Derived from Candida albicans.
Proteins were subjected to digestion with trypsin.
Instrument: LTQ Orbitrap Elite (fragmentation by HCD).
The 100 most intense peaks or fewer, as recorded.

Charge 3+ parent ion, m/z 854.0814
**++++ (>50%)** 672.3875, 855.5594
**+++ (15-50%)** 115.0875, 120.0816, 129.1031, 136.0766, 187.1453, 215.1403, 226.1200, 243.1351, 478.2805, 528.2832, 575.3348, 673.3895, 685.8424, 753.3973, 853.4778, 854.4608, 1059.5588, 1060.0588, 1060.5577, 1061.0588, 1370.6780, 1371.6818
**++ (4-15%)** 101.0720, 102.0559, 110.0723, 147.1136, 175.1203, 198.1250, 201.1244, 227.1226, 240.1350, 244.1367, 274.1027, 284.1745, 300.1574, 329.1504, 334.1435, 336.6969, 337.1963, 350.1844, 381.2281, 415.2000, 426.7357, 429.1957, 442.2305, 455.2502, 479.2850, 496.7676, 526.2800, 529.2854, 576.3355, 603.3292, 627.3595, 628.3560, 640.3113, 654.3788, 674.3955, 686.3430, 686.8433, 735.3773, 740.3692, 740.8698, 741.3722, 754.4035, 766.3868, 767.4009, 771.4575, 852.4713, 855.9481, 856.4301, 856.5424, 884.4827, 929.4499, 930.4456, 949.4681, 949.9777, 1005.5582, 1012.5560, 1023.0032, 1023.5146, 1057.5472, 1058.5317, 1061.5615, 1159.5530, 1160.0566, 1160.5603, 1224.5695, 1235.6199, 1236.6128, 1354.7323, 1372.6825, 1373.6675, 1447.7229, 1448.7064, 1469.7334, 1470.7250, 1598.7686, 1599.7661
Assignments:
175.12	y1+ +R
603.33	y6+
766.39	y7+ +Y
929.45	y8+ +Y
1057.55	y9+ +K
1370.68	y12+ +PTD
685.84	y12++
1469.73	y13+ +V
735.38	y13++
1598.77	y14+ +E
856.43	y15++ +I
949.47	y17++ +GE
1023.00	y18++ +F
1058.53	y19++ +A
1159.55	y21++ +SD
243.14	b2+ +IE
528.28	y5-H2O+
215.14	a2+
274.10	internal SDA
300.16	internal GEI
334.14	internal DAF
442.23	internal PTDK
101.07	imm Q
102.06	imm E
120.08	imm F
136.08	imm Y
244.14	b2+ 13C
529.29	y5-H2O+ 13C
686.34	y12++ 13C
686.84	y12++ 13C2
930.45	y8+ 13C
949.98	y17++ 13C
1160.06	y21++ 13C
1160.56	y21++ 13C2
1371.68	y12+ 13C
1372.68	y12+ 13C2
1470.73	y13+ 13C
1599.77	y14+ 13C
Best candidate: IESDAFGEIEVPTDKYYGAQTAR
ID confidence: 0.99
Alternative assignments: none
Molecular formula: C113H170N28O40
Calculated mass: 2559.2129 Da
Mass error: +3.7 ppm
Intensity explained: 33%
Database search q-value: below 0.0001
Protein: fumarate hydratase (FUM12, A0A1D8PKV4)
Precursor neutral mass: 2559.222 Da
Residues the ladder does not order: I1-E2, S3-D4, G7-E8, P12-D14, G18-A22
Likely co-fragmented peptide: TIPQPPGYIVGTVNDAYVPPPPHK (3+, m/z 853.12): y1+ 147.11, y2+ 284.17, y3+ 381.23, y4+ 478.28, y5+ 575.33, y6+ 672.39, y7+ 771.46, y9+ 1005.56